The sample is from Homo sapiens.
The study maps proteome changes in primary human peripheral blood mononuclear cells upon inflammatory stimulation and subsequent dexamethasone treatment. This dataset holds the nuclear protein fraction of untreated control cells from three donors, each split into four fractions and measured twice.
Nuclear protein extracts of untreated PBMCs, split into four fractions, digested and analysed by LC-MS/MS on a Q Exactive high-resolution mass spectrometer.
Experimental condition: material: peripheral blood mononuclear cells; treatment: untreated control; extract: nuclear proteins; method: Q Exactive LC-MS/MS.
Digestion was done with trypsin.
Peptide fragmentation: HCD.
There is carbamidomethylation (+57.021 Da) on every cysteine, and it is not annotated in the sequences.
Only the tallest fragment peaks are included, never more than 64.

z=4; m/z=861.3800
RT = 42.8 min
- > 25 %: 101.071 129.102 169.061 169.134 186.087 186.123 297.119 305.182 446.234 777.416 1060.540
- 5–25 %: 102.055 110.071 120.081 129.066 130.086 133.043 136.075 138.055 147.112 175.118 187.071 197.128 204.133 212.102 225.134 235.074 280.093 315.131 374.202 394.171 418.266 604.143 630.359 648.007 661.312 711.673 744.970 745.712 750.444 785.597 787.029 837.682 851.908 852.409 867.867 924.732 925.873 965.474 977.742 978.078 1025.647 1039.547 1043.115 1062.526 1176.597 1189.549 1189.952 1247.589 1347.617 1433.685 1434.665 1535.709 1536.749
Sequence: EGQPVCSQRGECLCGQCVCHSSDFGKITGK with an M+1 precursor
Certainty: high
Mods: only the fixed ones | Elemental formula: C137H221N45O49S5 | Calculated monoisotopic mass: 3440.4788 Da | Bond coverage: 10 of 29 | Protein match: Integrin beta-3 (ITGB3, P05106) | Taxon: Homo sapiens | Order taken from the database: E1-G2, P4-V5, C6-C19, S21-D23, F24-K26
Identified fragments:
mz,ion
147.112,y1
204.133,y2
305.182,y3
418.266,y4
750.444,y7
1039.547,y10
1176.597,y11
977.742,y25^3+
1043.115,y27^3+
187.071,b2
315.131,b3
129.102,y1-18
130.086,y1-17
186.123,y2-18
169.061,b2-18
297.119,b3-18
394.171,b4-18
102.055,a1
101.071,imm Q
110.071,imm H
120.081,imm F
133.043,imm C(cam)
978.078,y25^3+ isotope